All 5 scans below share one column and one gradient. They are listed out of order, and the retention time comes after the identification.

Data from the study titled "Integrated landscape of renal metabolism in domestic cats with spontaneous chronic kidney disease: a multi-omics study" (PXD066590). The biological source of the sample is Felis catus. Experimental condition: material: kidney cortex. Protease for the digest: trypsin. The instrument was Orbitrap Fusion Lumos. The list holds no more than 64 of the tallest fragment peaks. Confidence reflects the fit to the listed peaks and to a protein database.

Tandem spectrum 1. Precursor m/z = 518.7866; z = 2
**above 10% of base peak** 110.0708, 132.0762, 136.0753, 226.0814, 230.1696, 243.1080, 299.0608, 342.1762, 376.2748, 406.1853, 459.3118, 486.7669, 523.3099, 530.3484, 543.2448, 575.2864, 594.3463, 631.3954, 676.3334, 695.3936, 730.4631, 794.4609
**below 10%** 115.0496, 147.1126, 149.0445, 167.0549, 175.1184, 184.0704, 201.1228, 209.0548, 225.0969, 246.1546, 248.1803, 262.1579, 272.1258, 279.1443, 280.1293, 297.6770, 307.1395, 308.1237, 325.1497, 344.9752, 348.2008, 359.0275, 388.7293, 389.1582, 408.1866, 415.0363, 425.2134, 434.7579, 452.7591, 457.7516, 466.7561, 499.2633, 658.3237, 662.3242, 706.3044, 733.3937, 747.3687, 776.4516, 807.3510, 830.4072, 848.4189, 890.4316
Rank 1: NQVTAM(ox)K(tmt), 0.99
Fragment assignments:
m/z 376.27: y1
m/z 523.31: y2
m/z 594.35: y3
m/z 695.39: y4
m/z 348.20: y4++
m/z 794.46: y5
m/z 243.11: b2
m/z 342.18: b3
m/z 459.31: y2-CH4SO
m/z 530.35: y3-CH4SO
m/z 631.40: y4-CH4SO
m/z 730.46: y5-CH4SO
m/z 776.45: y5-H2O
m/z 388.73: y5-H2O++
m/z 452.76: y6-H2O++
m/z 225.10: b2-H2O
m/z 226.08: b2-NH3
m/z 325.15: b3-NH3
m/z 425.21: b4-H2O
m/z 201.12: internal VT
m/z 230.17: intact tag
Elution time: 19.1 minutes

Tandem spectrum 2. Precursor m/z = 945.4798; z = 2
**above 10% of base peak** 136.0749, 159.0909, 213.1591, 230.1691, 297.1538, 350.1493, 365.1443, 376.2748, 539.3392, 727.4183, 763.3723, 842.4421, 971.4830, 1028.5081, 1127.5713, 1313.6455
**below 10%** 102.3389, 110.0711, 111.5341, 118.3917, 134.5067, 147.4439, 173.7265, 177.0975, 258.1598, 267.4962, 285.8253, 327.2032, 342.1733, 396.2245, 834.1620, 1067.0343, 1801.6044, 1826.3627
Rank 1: VLNSYWVGEDSTYK(tmt), 0.99
Fragment assignments:
m/z 376.27: y1
m/z 539.34: y2
m/z 727.42: y4
m/z 842.44: y5
m/z 971.48: y6
m/z 1028.51: y7
m/z 1127.57: y8
m/z 1313.65: y9
m/z 213.16: b2
m/z 327.20: b3
m/z 763.37: b6
m/z 396.22: b4-H2O
m/z 350.15: internal YW
m/z 365.14: internal NSY
m/z 136.07: imm Y
m/z 159.09: imm W
m/z 230.17: intact tag
Elution time: 100.4 minutes

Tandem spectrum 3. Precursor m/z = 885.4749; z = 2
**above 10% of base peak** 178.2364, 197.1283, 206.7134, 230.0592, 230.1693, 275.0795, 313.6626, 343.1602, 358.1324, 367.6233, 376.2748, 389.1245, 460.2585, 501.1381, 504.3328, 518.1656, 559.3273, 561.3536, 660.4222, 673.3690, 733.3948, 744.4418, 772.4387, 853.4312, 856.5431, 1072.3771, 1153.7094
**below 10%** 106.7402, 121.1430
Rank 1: C(cam)NNEVPTVPVVGQK(tmt), 0.99
Fragment assignments:
m/z 376.27: y1
m/z 504.33: y2
m/z 561.35: y3
m/z 660.42: y4
m/z 856.54: y6
m/z 1153.71: y9
m/z 275.08: b2
m/z 389.12: b3
m/z 518.17: b4
m/z 501.14: b4-NH3
m/z 343.16: internal NEV
m/z 358.13: internal NNE
m/z 230.17: intact tag
Elution time: 72.0 minutes

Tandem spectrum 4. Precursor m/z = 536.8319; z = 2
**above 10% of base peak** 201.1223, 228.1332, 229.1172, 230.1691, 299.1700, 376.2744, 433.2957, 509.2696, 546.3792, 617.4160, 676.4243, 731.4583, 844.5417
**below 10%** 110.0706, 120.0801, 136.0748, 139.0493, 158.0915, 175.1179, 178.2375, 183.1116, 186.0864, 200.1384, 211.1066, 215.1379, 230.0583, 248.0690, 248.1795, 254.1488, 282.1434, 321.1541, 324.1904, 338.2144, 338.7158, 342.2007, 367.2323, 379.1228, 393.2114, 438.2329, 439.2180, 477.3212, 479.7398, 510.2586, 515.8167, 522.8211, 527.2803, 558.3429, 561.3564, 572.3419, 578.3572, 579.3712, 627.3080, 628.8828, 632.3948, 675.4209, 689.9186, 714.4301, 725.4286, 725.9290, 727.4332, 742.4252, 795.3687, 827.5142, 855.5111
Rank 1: EVLNALGK(tmt), 0.99
Fragment assignments:
m/z 376.27: y1
m/z 433.30: y2
m/z 546.38: y3
m/z 617.42: y4
m/z 731.46: y5
m/z 844.54: y6
m/z 229.12: b2
m/z 342.20: b3
m/z 527.28: b5
m/z 714.43: y5-NH3
m/z 827.51: y6-NH3
m/z 211.11: b2-H2O
m/z 324.19: b3-H2O
m/z 438.23: b4-H2O
m/z 439.22: b4-NH3
m/z 509.27: b5-H2O
m/z 510.26: b5-NH3
m/z 201.12: a2
m/z 158.09: internal NA-CO
m/z 186.09: internal NA
m/z 200.14: internal LN-CO
m/z 228.13: internal LN
m/z 299.17: internal LNA
m/z 230.17: intact tag
Elution time: 53.0 minutes

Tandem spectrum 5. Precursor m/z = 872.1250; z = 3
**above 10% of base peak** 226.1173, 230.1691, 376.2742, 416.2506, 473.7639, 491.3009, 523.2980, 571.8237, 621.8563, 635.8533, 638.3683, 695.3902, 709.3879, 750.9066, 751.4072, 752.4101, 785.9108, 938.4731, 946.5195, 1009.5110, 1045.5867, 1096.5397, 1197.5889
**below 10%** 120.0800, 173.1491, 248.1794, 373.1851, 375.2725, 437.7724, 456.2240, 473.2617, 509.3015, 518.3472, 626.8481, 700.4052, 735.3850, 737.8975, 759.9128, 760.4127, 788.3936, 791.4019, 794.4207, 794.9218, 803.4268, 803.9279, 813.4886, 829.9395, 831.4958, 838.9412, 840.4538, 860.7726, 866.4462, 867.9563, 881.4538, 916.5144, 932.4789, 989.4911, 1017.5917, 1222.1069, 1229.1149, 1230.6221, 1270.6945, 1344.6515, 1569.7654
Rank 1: (tmt)-K(tmt)EDDVPQFTSAGENFDK(tmt), 0.99
Fragment assignments:
m/z 376.27: y1
m/z 491.30: y2
m/z 638.37: y3
m/z 752.41: y4
m/z 881.45: y5
m/z 938.47: y6
m/z 1009.51: y7
m/z 1096.54: y8
m/z 1197.59: y9
m/z 1344.65: y10
m/z 1569.77: y12
m/z 831.50: b3
m/z 416.25: b3++
m/z 946.52: b4
m/z 473.76: b4++
m/z 1045.59: b5
m/z 523.30: b5++
m/z 571.82: b6++
m/z 1270.69: b7
m/z 635.85: b7++
m/z 709.39: b8++
m/z 759.91: b9++
m/z 803.43: b10++
m/z 838.94: b11++
m/z 735.39: y4-NH3
m/z 813.49: b3-H2O
m/z 626.85: b7-H2O++
m/z 750.91: b9-H2O++
m/z 794.42: b10-H2O++
m/z 829.94: b11-H2O++
m/z 1017.59: a5
m/z 866.45: p-NH3+++
m/z 226.12: internal PQ
m/z 373.19: internal PQF
m/z 120.08: imm F
m/z 230.17: intact tag
m/z 751.41: b9-H2O++ iso1
m/z 760.41: b9++ iso1
m/z 794.92: b10-H2O++ iso1
m/z 803.93: b10++ iso1
Elution time: 93.5 minutes